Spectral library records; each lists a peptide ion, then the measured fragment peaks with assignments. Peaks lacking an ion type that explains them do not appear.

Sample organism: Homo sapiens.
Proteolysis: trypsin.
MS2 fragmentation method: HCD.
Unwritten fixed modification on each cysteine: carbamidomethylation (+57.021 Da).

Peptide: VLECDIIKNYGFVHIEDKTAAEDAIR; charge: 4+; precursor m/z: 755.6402
pk 110.072 179 = imm(H)
pk 120.082 213 = imm(F)
pk 136.076 138 = imm(Y)
pk 175.120 117 = y1
pk 185.166 918 = a2
pk 213.161 464 = b2
pk 359.241 186 = y3
pk 474.272 98 = y4
pk 603.311 175 = y5
pk 666.348 111 = y12^2
pk 674.347 280 = y6
pk 726.366 126 = y19^3
pk 734.877 204 = y13^2
pk 735.378 260 = y13^2 13C
pk 745.384 259 = y7
pk 784.410 98 = y14^2
pk 846.435 246 = y8
pk 886.457 129 = y16^2
pk 886.957 191 = y16^2 13C
pk 893.449 222 = y23^3
pk 936.470 528 = y24^3
pk 936.799 1000 = y24^3 13C
pk 967.989 95 = y17^2
pk 968.495 165 = y17^2 13C
pk 974.170 265 = y25^3
pk 974.498 589 = y25^3 13C
pk 1025.010 119 = y18^2
pk 1025.509 177 = y18^2 13C
pk 1089.062 144 = y19^2
pk 1089.561 307 = y10
pk 1145.601 103 = y20^2
pk 1218.607 162 = y11
ID confidence: 99%

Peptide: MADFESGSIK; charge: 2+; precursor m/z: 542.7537
pk 120.082 227 = imm(F)
pk 129.103 225 = y1-H2O
pk 130.087 73 = y1-NH3
pk 147.114 154 = y1
pk 175.090 1000 = a2
pk 203.086 404 = b2
pk 318.113 304 = b3
pk 347.230 69 = y3
pk 404.251 75 = y4
pk 491.284 508 = y5
pk 620.323 288 = y6
pk 767.393 546 = y7
pk 864.405 84 = y8-H2O
pk 882.423 850 = y8
pk 953.461 510 = y9
ID confidence: 99%

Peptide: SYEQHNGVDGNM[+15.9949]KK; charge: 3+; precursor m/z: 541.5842
pk 110.072 90 = imm(H)
pk 129.103 127 = y1-H2O
pk 136.076 169 = imm(Y)
pk 147.113 39 = y1
pk 223.108 1000 = a2
pk 251.103 107 = b2
pk 297.159 69 = y5^2
pk 377.160 70 = internal EQH-H2O
pk 395.169 40 = internal EQH
pk 422.243 20 = y3
pk 526.268 45 = y10-CH4SO^2
pk 529.311 91 = y5-CH4SO
pk 558.273 88 = y10^2
pk 593.310 113 = y5
pk 613.782 75 = y11-NH3^2
pk 644.337 105 = y6-CH4SO
pk 654.822 66 = y12-CH4SO^2
pk 677.813 99 = y12-H2O^2
pk 678.313 106 = y12-H2O^2 13C
pk 686.821 60 = y12^2
pk 708.336 178 = y6
pk 800.431 22 = y8-CH4SO
pk 816.331 22 = b7
pk 864.427 43 = y8
pk 914.476 46 = y9-CH4SO
pk 961.443 22 = y9-NH3
pk 978.463 68 = y9
ID confidence: 99%